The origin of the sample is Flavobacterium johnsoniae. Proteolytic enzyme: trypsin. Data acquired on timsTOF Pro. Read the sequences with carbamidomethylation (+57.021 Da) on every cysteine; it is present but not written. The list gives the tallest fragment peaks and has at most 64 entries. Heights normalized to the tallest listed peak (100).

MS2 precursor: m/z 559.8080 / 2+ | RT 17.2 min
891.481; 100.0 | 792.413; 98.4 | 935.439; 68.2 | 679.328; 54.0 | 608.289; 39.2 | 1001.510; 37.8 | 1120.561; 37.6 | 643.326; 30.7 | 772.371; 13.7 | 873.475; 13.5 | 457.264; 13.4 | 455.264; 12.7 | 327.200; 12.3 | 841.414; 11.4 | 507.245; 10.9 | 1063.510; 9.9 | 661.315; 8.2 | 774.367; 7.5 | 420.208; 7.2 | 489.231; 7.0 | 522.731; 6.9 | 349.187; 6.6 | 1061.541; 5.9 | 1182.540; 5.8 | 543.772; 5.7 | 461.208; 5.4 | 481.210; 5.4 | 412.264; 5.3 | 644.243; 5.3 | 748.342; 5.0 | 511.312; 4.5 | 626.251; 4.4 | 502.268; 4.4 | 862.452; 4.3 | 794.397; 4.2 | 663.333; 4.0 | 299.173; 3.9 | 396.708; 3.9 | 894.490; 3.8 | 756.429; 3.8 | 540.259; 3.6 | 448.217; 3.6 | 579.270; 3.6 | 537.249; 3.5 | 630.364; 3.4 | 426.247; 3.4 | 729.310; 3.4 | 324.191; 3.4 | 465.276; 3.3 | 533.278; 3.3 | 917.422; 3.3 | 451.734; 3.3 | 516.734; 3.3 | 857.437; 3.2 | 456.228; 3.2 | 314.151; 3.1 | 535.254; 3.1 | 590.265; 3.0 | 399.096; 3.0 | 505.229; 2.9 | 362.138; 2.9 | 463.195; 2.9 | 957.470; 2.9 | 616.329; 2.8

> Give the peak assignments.
y4 at 420.208 | y5 at 507.245 | y6 at 608.289 | y7 at 679.328 | y8 at 792.413 | y8^2 at 396.708 | y9 at 891.481 | b3 at 327.200 | b8 at 756.429 | y5-H2O at 489.231 | y7-H2O at 661.315 | y9-H2O at 873.475

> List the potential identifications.
VQVIATSGSEK, 99%

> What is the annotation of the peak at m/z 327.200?
What appears at m/z 327.200 is b3, namely the first 3 residues (VQV), charge 1+.

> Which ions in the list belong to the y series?
y4, y5, y6, y7, y8 and y9.

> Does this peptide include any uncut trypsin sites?
None present.